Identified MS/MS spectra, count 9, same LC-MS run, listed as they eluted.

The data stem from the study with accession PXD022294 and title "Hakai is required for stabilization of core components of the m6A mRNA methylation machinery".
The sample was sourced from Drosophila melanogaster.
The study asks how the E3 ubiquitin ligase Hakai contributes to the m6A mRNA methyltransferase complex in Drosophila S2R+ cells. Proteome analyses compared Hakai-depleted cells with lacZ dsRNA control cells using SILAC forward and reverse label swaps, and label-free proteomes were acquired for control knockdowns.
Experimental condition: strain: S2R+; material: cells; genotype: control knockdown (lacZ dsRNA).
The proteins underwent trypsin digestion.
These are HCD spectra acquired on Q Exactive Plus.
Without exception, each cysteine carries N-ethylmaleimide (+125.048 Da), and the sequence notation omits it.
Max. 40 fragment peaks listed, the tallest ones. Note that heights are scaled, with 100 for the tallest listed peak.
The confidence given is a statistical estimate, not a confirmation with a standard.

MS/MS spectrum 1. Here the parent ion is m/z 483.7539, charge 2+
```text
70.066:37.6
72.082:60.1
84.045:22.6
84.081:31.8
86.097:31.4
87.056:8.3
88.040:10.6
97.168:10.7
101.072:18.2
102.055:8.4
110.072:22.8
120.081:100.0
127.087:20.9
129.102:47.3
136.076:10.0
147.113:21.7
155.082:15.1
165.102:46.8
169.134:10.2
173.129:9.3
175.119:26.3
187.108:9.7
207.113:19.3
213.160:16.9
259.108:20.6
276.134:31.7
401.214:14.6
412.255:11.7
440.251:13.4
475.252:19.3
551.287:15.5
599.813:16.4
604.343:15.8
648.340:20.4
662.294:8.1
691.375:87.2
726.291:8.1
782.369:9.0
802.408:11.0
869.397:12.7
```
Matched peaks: {"175.119": "y1", "604.343": "y5", "691.375": "y6", "276.134": "b2", "802.408": "y7-17", "401.214": "y7-18^2", "259.108": "b2-17", "72.082": "immonium V", "84.045": "immonium Q-17", "101.072": "immonium Q", "120.081": "immonium F"}
Likeliest peptide: FQSTQVTR (fairly high, 90%)
Protein's organism: Drosophila melanogaster

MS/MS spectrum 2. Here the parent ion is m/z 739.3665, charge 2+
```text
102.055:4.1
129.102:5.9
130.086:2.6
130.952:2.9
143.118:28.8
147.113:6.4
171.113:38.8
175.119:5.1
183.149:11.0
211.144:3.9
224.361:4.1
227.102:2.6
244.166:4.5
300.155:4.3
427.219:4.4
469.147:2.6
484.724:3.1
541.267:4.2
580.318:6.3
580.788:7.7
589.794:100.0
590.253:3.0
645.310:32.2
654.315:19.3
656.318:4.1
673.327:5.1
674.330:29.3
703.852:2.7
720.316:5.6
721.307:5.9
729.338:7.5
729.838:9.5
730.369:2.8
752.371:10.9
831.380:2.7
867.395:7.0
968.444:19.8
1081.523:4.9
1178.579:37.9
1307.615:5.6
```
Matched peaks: {"147.113": "y1", "580.318": "y4", "752.371": "y6", "867.395": "y7", "968.444": "y8", "484.724": "y8^2", "1081.523": "y9", "541.267": "y9^2", "1178.579": "y10", "589.794": "y10^2", "1307.615": "y11", "654.315": "y11^2", "703.852": "y12^2", "171.113": "b2", "300.155": "b3", "129.102": "y1-18", "130.086": "y1-17", "580.788": "y10-18^2", "645.310": "y11-18^2", "143.118": "a2", "730.369": "parent-18^2", "183.149": "int. PI-28", "211.144": "int. PI", "227.102": "int. EP", "427.219": "int. PITD", "102.055": "immonium E"}
Likeliest peptide: AVEPITDGDRNYK (high, 99%)
Protein's organism: Drosophila melanogaster

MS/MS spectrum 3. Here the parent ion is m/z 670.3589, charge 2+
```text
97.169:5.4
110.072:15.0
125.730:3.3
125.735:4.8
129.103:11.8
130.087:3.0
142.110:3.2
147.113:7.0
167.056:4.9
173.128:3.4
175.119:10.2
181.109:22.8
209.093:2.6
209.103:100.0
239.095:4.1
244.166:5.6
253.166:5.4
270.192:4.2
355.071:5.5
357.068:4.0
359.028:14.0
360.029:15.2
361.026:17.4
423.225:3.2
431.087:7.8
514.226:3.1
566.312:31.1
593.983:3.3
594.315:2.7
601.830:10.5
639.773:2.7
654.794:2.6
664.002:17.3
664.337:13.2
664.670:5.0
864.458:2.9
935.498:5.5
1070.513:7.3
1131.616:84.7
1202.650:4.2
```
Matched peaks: {"175.119": "y1", "864.458": "y7", "935.498": "y8", "1131.616": "y10", "566.312": "y10^2", "1202.650": "y11", "601.830": "y11^2", "209.103": "b2", "181.109": "a2", "110.072": "immonium H"}
Likeliest peptide: HAPVAEVGEKFR (fairly high, 90%)

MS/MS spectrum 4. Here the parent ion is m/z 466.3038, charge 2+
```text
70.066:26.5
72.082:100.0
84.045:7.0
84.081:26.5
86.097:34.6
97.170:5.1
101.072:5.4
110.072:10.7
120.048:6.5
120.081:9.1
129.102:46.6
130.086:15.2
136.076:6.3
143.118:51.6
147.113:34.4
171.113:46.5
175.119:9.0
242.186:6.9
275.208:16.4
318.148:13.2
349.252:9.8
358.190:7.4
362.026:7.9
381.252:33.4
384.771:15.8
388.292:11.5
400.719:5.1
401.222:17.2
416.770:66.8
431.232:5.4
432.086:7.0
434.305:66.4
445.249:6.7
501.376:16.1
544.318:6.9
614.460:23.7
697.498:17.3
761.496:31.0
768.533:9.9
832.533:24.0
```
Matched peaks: {"147.113": "y1", "275.208": "y2", "388.292": "y3", "501.376": "y4", "614.460": "y5", "761.496": "y6", "381.252": "y6^2", "832.533": "y7", "416.770": "y7^2", "171.113": "b2", "318.148": "b3", "431.232": "b4", "544.318": "b5", "129.102": "y1-18", "130.086": "y1-17", "697.498": "y6-64", "349.252": "y6-64^2", "768.533": "y7-64", "384.771": "y7-64^2", "143.118": "a2", "434.305": "parent-64^2", "242.186": "int. LK", "445.249": "int. AM(+15.99)IL", "72.082": "immonium V", "84.081": "immonium K-17", "86.097": "immonium L/I"}
Likeliest peptide: VAM(+15.99)ILLKK (high, 99%)
Protein's organism: Drosophila melanogaster

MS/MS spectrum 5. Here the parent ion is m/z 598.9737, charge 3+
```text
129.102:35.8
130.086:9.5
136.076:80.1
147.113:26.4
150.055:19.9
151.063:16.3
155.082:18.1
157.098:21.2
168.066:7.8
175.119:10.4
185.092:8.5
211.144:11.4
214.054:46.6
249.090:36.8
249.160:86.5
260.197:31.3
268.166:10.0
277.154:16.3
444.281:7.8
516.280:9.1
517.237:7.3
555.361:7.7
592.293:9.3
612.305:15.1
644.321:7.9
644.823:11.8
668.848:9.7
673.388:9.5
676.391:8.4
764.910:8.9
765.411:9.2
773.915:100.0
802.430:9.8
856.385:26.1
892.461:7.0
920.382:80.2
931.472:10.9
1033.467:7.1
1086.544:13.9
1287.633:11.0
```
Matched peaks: {"147.113": "y1", "260.197": "y2", "676.391": "y6", "892.461": "y8", "1086.544": "y10", "612.305": "y11^2", "668.848": "y12^2", "773.915": "y14^2", "516.280": "y14^3", "249.090": "b2", "129.102": "y1-18", "130.086": "y1-17", "764.910": "y14-18^2", "185.092": "b2-64", "765.411": "y14-18^2 iso1"}
Likeliest peptide: TM(+15.99)PLLHGHTDTVTDLK (high, 99%)

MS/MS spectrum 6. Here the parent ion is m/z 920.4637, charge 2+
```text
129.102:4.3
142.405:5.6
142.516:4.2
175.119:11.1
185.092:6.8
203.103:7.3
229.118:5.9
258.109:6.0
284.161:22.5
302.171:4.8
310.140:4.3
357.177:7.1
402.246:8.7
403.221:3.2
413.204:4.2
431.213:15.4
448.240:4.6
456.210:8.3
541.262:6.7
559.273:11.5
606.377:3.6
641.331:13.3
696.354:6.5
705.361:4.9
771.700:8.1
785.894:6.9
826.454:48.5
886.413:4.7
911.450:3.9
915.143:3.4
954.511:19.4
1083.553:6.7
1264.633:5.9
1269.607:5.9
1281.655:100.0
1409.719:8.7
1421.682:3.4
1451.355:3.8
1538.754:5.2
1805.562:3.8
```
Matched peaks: {"175.119": "y1", "402.246": "y3", "826.454": "y7", "954.511": "y8", "1083.553": "y9", "1281.655": "y11", "641.331": "y11^2", "1409.719": "y12", "705.361": "y12^2", "1538.754": "y13", "203.103": "b2", "302.171": "b3", "431.213": "b4", "559.273": "b5", "886.413": "b8", "1264.633": "y11-17", "696.354": "y12-18^2", "185.092": "b2-18", "284.161": "b3-18", "413.204": "b4-18", "541.262": "b5-18", "403.221": "a4", "911.450": "parent-18^2", "229.118": "int. VE", "258.109": "int. EQ", "357.177": "int. VEQ", "456.210": "int. EQPT"}
Likeliest peptide: TTVEQPTEQPNNVNLR (high, 99%)
Protein's organism: Drosophila melanogaster

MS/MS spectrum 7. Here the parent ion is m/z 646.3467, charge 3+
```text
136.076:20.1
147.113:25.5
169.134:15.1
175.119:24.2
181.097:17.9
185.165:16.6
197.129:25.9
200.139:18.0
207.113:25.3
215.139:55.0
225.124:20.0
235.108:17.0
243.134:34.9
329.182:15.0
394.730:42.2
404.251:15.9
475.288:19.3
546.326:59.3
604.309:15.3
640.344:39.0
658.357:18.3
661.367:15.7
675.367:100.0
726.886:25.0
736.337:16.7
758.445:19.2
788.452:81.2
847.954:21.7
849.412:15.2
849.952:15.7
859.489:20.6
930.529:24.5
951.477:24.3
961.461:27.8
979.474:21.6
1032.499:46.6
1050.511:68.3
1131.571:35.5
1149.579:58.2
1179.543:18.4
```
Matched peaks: {"147.113": "y1", "404.251": "y3", "475.288": "y4", "546.326": "y5", "675.367": "y6", "788.452": "y7", "394.730": "y7^2", "658.357": "y12^2", "726.886": "y13^2", "847.954": "y15^2", "243.134": "b2", "979.474": "b8", "1050.511": "b9", "1149.579": "b10", "329.182": "y6-18^2", "225.124": "b2-18", "604.309": "b5-18", "961.461": "b8-18", "1032.499": "b9-18", "1131.571": "b10-18", "215.139": "a2", "951.477": "a8", "640.344": "parent-18^3", "200.139": "int. AK"}
Likeliest peptide: ELELHIEDAVIEAAKEK (high, 99%)
Protein's organism: Drosophila melanogaster

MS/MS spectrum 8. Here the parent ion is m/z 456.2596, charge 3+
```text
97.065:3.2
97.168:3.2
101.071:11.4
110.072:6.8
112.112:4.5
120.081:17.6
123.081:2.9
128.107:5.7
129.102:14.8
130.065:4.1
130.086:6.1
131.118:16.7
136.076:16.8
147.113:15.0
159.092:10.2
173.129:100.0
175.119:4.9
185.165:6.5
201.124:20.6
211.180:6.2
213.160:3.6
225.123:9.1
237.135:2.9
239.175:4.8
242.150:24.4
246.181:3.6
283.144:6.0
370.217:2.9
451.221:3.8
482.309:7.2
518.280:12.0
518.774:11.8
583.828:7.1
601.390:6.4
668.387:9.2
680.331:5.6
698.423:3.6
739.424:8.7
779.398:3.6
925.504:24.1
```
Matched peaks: {"147.113": "y1", "246.181": "y2", "173.129": "y3^2", "482.309": "y4", "668.387": "y5", "739.424": "y6", "370.217": "y6^2", "925.504": "y7", "583.828": "y9^2", "201.124": "b2", "129.102": "y1-18", "130.086": "y1-17", "518.774": "y8-17^2", "185.165": "int. VL-28", "213.160": "int. VL", "237.135": "int. HV", "242.150": "int. LQ", "101.071": "immonium Q", "110.072": "immonium H", "159.092": "immonium W"}
Likeliest peptide: TVLQWAWHVVK (high, 99%)

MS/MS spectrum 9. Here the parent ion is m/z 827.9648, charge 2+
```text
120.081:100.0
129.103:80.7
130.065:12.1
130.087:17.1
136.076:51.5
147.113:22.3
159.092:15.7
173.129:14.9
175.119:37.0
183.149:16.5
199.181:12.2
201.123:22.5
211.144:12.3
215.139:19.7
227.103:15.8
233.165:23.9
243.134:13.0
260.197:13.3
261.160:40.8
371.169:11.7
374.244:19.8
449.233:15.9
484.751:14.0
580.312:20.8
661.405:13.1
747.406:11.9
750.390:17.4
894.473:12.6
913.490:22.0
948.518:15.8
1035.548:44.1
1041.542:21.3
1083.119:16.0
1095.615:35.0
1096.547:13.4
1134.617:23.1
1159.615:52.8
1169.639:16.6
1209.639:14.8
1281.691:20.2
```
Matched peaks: {"175.119": "y1", "661.405": "y5", "948.518": "y8", "1035.548": "y9", "1134.617": "y10", "1281.691": "y11", "261.160": "b2", "374.244": "b3", "233.165": "a2", "120.081": "immonium F", "136.076": "immonium Y"}
Likeliest peptide: FLLFVSSAEPILYR (high, 99%)
Protein's organism: Drosophila melanogaster